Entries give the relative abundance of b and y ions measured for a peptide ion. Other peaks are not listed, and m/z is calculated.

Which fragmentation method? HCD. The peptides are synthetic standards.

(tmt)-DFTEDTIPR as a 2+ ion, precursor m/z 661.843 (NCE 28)
272.172 25 y2
345.197 12 b1
486.303 100 y4
837.383 62 b5
938.430 12 b6

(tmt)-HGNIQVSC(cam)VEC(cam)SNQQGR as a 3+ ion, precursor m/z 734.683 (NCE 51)
175.119 14 y1
184.118 16 b1^2
212.629 5 b2^2
232.140 9 y2
269.650 42 b3^2
326.192 13 b4^2
360.199 6 y3
367.229 25 b1
390.222 6 b5^2
424.251 20 b2
488.258 3 y4
538.294 100 b3
602.300 2 y5
651.378 25 b4
689.333 5 y6
779.436 15 b5
849.363 5 y7
878.505 1 b6
978.406 4 y8
1077.474 1 y9

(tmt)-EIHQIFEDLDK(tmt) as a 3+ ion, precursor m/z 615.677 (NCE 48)
305.182 34 b3^2
359.213 100 b1
360.210 12 y4^2
369.211 44 b4^2
376.276 45 y1
425.753 1 b5^2
472.297 89 b2
491.303 13 y2
604.387 8 y3
609.356 45 b3
719.414 5 y4
737.414 4 b4
848.456 3 y5
995.525 2 y6

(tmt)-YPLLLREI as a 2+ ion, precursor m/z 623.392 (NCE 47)
132.102 4 y1
393.234 100 b1
417.246 15 y3
490.286 19 b2
493.323 2 b6^2
530.330 12 y4
603.370 72 b3
643.414 10 y5
716.454 32 b4
756.498 6 y6
829.539 4 b5
853.551 28 y7

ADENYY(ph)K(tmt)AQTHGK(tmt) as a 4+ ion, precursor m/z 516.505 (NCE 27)
187.071 27 b2
285.682 12 y3^2
316.114 7 b3
336.206 11 y4^2
400.235 8 y5^2
409.924 19 y7^3
430.157 4 b4
433.297 14 y2
435.753 18 y6^2
490.934 60 y8^3
544.242 2 b11^3
545.288 76 y9^3
570.356 3 y3
583.303 100 y10^3
626.317 51 y11^3
664.659 43 y12^3
671.404 3 y4